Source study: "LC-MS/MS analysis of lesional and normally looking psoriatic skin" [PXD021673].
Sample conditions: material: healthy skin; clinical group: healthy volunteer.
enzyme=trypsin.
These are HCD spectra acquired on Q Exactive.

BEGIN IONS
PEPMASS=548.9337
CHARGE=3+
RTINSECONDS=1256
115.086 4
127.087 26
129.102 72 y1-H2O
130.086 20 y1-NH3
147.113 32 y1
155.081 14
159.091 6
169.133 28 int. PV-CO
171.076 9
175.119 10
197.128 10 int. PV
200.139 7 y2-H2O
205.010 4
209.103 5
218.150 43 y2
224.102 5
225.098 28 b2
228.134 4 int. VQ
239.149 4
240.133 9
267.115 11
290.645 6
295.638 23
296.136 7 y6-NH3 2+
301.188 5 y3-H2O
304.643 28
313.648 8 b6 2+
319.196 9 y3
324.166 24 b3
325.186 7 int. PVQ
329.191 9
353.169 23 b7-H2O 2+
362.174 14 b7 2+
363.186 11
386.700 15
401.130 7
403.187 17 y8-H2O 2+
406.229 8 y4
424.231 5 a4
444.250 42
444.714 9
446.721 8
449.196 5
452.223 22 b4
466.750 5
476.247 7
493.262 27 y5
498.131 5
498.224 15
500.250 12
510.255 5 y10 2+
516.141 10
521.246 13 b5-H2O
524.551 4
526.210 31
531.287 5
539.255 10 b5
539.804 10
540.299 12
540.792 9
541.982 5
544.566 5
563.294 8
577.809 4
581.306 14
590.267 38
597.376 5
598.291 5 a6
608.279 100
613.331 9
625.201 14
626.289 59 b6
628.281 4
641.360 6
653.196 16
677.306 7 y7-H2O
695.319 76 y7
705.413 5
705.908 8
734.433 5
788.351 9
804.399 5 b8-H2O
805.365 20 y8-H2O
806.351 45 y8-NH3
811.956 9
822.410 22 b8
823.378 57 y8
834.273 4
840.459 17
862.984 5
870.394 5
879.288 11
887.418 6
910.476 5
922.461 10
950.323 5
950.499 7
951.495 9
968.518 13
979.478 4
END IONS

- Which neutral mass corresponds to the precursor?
  The calculation (m/z − 1.00728) × 3 returns 1643.779 Da.

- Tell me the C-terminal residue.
  Lysine (K).

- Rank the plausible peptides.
  SHVQSSPVQSDSSTAK (0.99)

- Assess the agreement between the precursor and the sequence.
  m/z (calc) = 548.9323; error = +2.5 ppm.

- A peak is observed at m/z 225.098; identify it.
  It is b2 at m/z 225.098: the first 2 residues (SH), charge 1+.

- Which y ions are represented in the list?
  y1, y2, y3, y4, y5, y7, y8 and y10.